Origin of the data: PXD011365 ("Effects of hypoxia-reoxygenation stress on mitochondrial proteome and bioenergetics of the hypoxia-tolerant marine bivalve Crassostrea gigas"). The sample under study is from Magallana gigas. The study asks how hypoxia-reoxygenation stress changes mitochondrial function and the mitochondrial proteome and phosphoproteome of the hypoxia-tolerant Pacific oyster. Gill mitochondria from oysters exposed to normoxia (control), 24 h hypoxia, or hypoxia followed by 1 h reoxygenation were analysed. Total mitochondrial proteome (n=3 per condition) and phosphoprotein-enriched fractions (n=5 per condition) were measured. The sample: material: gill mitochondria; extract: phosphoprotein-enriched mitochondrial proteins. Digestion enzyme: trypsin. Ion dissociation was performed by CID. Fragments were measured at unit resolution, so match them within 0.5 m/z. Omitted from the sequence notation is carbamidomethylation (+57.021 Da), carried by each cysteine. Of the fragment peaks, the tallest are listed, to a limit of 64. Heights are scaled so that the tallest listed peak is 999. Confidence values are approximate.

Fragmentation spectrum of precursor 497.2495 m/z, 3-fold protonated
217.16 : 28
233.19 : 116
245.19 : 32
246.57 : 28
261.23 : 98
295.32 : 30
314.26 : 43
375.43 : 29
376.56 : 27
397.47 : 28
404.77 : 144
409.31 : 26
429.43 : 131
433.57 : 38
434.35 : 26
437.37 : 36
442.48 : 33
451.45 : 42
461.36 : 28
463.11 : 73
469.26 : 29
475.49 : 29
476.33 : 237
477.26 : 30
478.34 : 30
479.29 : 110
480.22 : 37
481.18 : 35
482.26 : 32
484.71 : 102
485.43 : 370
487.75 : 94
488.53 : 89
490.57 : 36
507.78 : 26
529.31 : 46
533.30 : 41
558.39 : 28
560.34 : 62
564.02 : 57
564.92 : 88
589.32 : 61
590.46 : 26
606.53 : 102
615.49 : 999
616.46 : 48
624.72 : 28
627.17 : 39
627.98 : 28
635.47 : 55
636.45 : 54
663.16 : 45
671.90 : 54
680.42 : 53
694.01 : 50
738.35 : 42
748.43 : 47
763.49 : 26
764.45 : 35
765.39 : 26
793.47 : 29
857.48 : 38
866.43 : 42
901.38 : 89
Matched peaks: 261.23 = y2; 314.26 = b3-H2O; 476.33 = y4; 477.26 = y4 13C; 589.32 = y5; 590.46 = y5 13C; 606.53 = b10-H2O++; 615.49 = b10++; 738.35 = b6; 901.38 = b7
Call: AFLQYDYITNNK (prob. 99%)
Theoretical neutral mass: 1488.7249 Da | Mass error: +1.2 ppm | Matched intensity: 37% | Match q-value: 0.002 | Neutral mass: 1488.727 Da